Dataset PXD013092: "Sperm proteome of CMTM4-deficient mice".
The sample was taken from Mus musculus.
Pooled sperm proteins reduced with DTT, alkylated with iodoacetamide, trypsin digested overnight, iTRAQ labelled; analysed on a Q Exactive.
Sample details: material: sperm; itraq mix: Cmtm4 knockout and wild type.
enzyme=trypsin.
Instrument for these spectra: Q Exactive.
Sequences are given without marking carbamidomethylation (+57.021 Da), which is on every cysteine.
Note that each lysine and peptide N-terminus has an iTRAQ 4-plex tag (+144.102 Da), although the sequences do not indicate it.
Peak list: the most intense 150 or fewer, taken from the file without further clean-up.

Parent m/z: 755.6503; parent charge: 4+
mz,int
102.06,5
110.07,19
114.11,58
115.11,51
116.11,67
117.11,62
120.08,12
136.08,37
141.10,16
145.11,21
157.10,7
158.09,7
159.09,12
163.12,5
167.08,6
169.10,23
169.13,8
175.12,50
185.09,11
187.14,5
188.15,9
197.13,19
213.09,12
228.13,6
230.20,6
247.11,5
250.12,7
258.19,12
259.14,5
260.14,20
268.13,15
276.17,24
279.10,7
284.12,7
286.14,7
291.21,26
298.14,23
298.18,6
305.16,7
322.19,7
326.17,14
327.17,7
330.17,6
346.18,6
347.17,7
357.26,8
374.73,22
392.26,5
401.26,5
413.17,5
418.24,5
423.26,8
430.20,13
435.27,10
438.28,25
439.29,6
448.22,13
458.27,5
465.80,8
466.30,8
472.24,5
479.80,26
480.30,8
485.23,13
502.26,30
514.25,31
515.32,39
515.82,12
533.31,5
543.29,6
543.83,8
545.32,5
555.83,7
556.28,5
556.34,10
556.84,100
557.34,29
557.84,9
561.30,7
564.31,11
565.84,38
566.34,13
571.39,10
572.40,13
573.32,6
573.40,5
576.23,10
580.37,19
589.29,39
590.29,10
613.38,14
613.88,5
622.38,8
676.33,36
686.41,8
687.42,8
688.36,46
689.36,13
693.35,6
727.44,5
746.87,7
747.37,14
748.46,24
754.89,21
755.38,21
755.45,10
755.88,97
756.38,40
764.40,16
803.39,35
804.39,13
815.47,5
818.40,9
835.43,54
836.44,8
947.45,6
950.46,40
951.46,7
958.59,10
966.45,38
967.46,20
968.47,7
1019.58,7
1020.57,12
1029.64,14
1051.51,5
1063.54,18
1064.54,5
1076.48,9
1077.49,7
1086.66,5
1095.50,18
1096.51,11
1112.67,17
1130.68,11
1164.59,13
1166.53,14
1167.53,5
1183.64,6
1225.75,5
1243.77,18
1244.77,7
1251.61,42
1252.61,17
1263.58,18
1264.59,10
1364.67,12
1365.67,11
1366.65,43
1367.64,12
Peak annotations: Imm-E = 102.06; tag reporter = 114.11; tag reporter = 115.11; tag reporter = 116.11; tag reporter = 117.11; Imm-Y = 136.08; PA-CO internal = 141.10; intact tag = 145.11; PS-CO internal = 157.10; y1-NH3 = 158.09; PS-H2O internal = 167.08; PA internal = 169.10; y1 = 175.12; PS internal = 185.09; DP internal = 213.09; y2-NH3 = 259.14; PST-H2O internal = 268.13; y2 = 276.17; YD internal = 279.10; DPA internal = 284.12; PST internal = 286.14; PAE internal = 298.14; LPS internal = 298.18; LDP internal = 326.17; TLD internal = 330.17; b4^2 = 374.73; DPAE internal = 413.17; b5^2 = 423.26; b6^2 = 479.80; b6^2 isotope = 480.30; y4-NH3 = 485.23; y4 = 502.26; PSTLD internal = 514.25; b7^2 = 515.32; b7^2 isotope = 515.82; b8-H2O^2 = 556.84; b8-H2O^2 isotope = 557.34; b8-H2O^2 2nd isotope = 557.84; b8^2 = 565.84; b8^2 isotope = 566.34; PAEYD internal = 576.23; b2 = 580.37; y5 = 589.29; y5 isotope = 590.29; b9-H2O^2 = 613.38; b9-H2O^2 isotope = 613.88; b9^2 = 622.38; y6 = 688.36; y6 isotope = 689.36; b4 = 748.46; y7 = 803.39; y7 isotope = 804.39; b6 = 958.59; y8 = 966.45; y8 isotope = 967.46; y8 2nd isotope = 968.47; b7 = 1029.64; y9 = 1095.50; y9 isotope = 1096.51; b8-H2O = 1112.67; b8 = 1130.68; y10 = 1166.53; y10 isotope = 1167.53; b9-H2O = 1225.75; b9 = 1243.77; b9 isotope = 1244.77; y11 = 1263.58; y11 isotope = 1264.59
Peptide: YKPAPLATLPSTLDPAEYDVSPETR
Confidence: 99%
Formula: C131[13C]6H215N31[15N]2O43
Calculated mass: 3018.5794 Da
Precursor error: -2.4 ppm
Matched intensity: 57%
Bonds covered: 17 of 24
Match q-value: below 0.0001
Protein's organism: Mus musculus
Measured neutral mass: 3018.572 Da
Order not fixed by the main ion series: Y1-K2, P3-A4, P10-D14, P22-E23